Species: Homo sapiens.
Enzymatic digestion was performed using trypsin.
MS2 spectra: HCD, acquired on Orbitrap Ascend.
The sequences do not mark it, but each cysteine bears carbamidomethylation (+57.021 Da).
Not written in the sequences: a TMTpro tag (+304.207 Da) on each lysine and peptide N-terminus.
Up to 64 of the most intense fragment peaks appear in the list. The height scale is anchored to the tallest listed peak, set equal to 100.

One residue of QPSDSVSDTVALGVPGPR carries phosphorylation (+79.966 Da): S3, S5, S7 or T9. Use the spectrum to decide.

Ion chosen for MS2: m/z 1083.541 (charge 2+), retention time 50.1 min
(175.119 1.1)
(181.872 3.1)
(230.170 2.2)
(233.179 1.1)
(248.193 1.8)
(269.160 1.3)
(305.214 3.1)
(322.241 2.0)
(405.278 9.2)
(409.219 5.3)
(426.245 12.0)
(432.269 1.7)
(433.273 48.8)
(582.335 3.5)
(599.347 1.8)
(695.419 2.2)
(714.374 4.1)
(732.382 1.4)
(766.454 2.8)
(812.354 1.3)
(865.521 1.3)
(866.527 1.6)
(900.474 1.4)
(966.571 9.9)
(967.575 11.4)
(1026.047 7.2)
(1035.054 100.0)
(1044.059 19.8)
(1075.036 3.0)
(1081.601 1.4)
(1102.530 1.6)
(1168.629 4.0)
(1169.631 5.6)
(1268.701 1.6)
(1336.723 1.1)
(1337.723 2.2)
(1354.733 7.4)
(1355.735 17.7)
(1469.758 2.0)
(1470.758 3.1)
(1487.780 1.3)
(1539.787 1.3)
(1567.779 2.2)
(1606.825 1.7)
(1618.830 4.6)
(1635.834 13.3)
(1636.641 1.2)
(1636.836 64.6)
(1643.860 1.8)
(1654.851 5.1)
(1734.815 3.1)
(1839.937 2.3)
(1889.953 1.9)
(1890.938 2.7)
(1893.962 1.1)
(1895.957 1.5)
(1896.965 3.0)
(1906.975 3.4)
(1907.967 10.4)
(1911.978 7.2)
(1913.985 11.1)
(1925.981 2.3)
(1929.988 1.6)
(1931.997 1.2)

Answer: S3 (QPS(+79.97)DSVSDTVALGVPGPR). The ion evidence from b4 at 812.354, y14 at 1354.733 and y15 at 1469.758 matches a modified S3 and not a modification on S5. Fits S3, not S7: y12 at 1168.629, y14 at 1354.733 and y15 at 1469.758. What is seen for y10 at 966.571, y12 at 1168.629 and y14 at 1354.733 fits S3 and does not fit T9.

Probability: 98%
Labelled peaks: 175.119 [y1], 426.245 [y4], 582.335 [y6], 695.419 [y7], 766.454 [y8], 865.521 [y9], 966.571 [y10], 1081.601 [y11], 1168.629 [y12], 1354.733 [y14], 1469.758 [y15], 433.273 [b1], 812.354 [b4], 409.219 [y4-NH3], 1336.723 [y14-H2O], 1635.834 [y17-H3PO4], 599.347 [b3-H3PO4], 714.374 [b4-H3PO4], 900.474 [b6-H3PO4], 1102.530 [b8-H3PO4], 405.278 [a1], 1075.036 [p-NH3^2], 305.214 [intact tag], 967.575 [y10+i], 1169.631 [y12+i], 1470.758 [y15+i]